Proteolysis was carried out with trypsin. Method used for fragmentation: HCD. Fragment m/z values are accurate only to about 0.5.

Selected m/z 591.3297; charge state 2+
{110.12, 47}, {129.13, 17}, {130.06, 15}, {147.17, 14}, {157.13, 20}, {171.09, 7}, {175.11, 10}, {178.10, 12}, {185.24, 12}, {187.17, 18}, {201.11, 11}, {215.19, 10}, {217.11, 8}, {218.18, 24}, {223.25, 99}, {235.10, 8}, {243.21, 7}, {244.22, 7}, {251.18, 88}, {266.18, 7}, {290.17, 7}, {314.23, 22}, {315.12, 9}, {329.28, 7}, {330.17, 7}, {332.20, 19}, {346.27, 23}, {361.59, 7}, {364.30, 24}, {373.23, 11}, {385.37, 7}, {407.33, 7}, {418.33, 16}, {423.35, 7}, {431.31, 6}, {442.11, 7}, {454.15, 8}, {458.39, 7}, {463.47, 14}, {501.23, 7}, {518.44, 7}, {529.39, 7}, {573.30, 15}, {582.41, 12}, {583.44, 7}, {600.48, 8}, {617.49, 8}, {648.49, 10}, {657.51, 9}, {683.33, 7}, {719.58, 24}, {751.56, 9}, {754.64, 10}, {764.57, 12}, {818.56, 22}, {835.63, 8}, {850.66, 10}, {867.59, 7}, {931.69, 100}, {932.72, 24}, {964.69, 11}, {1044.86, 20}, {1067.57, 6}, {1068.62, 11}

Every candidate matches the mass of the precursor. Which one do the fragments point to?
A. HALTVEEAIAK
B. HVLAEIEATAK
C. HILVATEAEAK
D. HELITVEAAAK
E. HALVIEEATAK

Pick C, HILVATEAEAK. Match counts for b and y ions: 7 for A, 6 for B, 15 for C, 6 for D and 7 for E.

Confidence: 0.99
Ions assigned:
129.13: y1-H2O
147.17: y1
218.18: y2
223.25: a2
251.18: b2
329.28: y3-H2O
346.27: b3-H2O
364.30: b3
418.33: y4
463.47: b4
518.44: b10^2
529.39: y5-H2O
582.41: precursor-H2O^2
617.49: b6-H2O
648.49: y6
719.58: y7
764.57: b7
818.56: y8
835.63: b8
931.69: y9
932.72: y9 13C
964.69: b9
1044.86: y10